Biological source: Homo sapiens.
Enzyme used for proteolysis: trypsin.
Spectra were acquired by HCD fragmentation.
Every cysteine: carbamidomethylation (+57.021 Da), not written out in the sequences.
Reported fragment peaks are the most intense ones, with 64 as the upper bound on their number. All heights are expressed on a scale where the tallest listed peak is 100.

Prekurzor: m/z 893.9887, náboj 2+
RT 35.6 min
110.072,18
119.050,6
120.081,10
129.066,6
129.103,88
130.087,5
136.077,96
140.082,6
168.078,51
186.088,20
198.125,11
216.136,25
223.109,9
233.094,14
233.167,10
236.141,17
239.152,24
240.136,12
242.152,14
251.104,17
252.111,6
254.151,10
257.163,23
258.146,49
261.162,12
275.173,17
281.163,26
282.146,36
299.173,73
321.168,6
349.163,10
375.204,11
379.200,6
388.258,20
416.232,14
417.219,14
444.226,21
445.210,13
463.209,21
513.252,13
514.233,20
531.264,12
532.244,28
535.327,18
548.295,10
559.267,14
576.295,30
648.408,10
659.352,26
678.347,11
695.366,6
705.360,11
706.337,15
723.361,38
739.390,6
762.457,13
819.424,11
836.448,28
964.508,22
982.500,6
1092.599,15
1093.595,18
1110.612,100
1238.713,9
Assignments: imm H (110.072) | imm F (120.081) | y1-H2O (129.103) | y1-NH3 (130.087) | imm Y (136.077) | b2-H2O (168.078) | b2 (186.088) | int(SK-H2O) (198.125) | int(SK) (216.136) | int(YS-CO) (223.109) | int(YS-H2O) (233.094) | int(LF-CO) (233.167) | int(IQ) (242.152) | int(YS) (251.104) | int(HN) (252.111) | y2-H2O (257.163) | y2-NH3 (258.146) | int(LF) (261.162) | y2 (275.173) | b3-H2O (281.163) | b3-NH3 (282.146) | b3 (299.173) | int(PGGH) (349.163) | int(NLF) (375.204) | int(YSK) (379.200) | y3 (388.258) | b4-H2O (444.226) | b4-NH3 (445.210) | int(PGGHN) (463.209) | b5-H2O (531.264) | b5-NH3 (532.244) | y4 (535.327) | int(PGGHNL) (576.295) | y5 (648.408) | b6-H2O (659.352) | y6 (762.457) | y10-NH3 (1093.595) | y10 (1110.612) | y11 (1238.713)
Assignment: QGIYSKPGGHNLFIQK - confident
Backbone bonds with an ion: 9 of 15
Measured neutral mass: 1785.963 Da